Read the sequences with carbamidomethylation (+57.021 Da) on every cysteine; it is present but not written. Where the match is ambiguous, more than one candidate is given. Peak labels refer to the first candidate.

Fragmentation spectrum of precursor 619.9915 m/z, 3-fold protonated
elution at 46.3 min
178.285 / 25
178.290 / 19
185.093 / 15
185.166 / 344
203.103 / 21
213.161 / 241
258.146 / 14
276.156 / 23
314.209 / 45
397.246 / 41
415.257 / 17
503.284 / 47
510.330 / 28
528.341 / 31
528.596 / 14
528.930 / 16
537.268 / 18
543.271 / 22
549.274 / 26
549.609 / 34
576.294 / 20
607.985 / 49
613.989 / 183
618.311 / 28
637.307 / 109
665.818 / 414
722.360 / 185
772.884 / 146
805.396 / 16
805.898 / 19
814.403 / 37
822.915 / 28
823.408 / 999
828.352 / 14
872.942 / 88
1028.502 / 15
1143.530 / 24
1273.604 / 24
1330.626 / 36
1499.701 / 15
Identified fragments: 185.09 (int TT-H2O), 185.17 (a2), 203.10 (int TT), 213.16 (b2), 258.15 (y2-H2O), 276.16 (y2), 314.21 (b3), 397.25 (b4-H2O), 415.26 (b4), 503.28 (y4), 510.33 (b5-H2O), 528.34 (b5), 549.27 (y15+++), 549.61 (y15+++ isotope), 613.99 (p-H2O+++), 618.31 (y5), 637.31 (y11++), 665.82 (y12++), 722.36 (y13++), 772.88 (y14++), 814.40 (y15-H2O++), 823.41 (y15++), 872.94 (y16++), 1273.60 (y11), 1330.63 (y12)
Top hit: IVTTLGPATDRDN[Deamidated]NLEK
Reliability: fairly confident
Monoisotopic mass: 1856.9480 Da; Precursor mass error: +2.5 ppm; Matched intensity: 91%; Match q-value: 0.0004; Organism: Escherichia coli; Precursor neutral mass: 1856.953 Da

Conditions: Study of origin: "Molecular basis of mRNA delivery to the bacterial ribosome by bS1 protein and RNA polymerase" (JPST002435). The sample is from Escherichia coli. Recorded for this sample: fraction: peptide SEC fraction 10. Protease for the digest: trypsin. Precursors were fragmented using HCD; instrument: Orbitrap Fusion Lumos.